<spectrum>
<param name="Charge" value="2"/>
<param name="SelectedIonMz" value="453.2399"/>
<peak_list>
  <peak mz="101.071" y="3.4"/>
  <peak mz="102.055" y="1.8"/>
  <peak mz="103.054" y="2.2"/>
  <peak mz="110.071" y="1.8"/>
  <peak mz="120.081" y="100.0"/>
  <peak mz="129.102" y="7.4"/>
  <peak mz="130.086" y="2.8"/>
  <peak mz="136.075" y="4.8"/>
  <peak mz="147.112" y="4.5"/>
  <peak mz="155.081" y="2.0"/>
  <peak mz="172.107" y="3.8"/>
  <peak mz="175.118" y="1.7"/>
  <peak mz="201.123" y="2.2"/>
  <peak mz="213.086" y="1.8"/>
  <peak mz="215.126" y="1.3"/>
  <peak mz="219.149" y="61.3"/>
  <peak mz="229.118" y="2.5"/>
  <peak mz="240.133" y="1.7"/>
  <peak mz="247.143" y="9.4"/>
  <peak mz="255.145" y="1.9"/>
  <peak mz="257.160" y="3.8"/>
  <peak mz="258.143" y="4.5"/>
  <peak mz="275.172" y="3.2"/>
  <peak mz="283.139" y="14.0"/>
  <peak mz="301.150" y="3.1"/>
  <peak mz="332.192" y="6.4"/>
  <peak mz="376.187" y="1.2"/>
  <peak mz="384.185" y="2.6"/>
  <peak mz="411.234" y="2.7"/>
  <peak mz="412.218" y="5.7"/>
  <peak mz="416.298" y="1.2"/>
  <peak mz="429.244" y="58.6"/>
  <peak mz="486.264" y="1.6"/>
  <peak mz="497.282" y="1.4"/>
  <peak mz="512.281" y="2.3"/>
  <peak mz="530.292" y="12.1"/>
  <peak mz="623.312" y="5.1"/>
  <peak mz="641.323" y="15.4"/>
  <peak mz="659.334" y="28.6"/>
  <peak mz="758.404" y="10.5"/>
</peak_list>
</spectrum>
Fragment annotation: 147.112 -> y1 +K, 275.172 -> y2 +Q, 332.192 -> y3 +G, 429.244 -> y4 +P, 215.126 -> y4^2+, 530.292 -> y5 +T, 659.334 -> y6 +E, 758.404 -> y7 +V, 247.143 -> b2 +FV, 376.187 -> b3 +E, 129.102 -> y1-H2O, 130.086 -> y1-NH3, 257.160 -> y2-H2O, 258.143 -> y2-NH3, 411.234 -> y4-H2O, 412.218 -> y4-NH3, 512.281 -> y5-H2O, 641.323 -> y6-H2O, 219.149 -> a2, 155.081 -> PG internal, 201.123 -> VE-CO internal, 229.118 -> VE internal, 283.139 -> PGQ internal, 384.185 -> TPGQ internal, 101.071 -> Imm-Q, 102.055 -> Imm-E, 120.081 -> Imm-F
Peptide call: FVETPGQK
Confidence in the match: near certain
Modified residues: none
Taxon: Homo sapiens
Neutral mass: 904.465 Da
Residues the ladder does not order: none

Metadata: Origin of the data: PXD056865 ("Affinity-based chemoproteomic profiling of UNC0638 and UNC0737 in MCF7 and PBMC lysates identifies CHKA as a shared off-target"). Biological source: Homo sapiens. Conditions of this sample: strain: peripheral blood mononuclear cells; material: whole cell lysate; extract: affinity pull-down on immobilised UNC0965 (biotinylated UNC0638). Protease used: trypsin. These spectra were measured on Q Exactive. Multiply charged fragments may be listed at their singly charged m/z, since the data were charge-deconvoluted.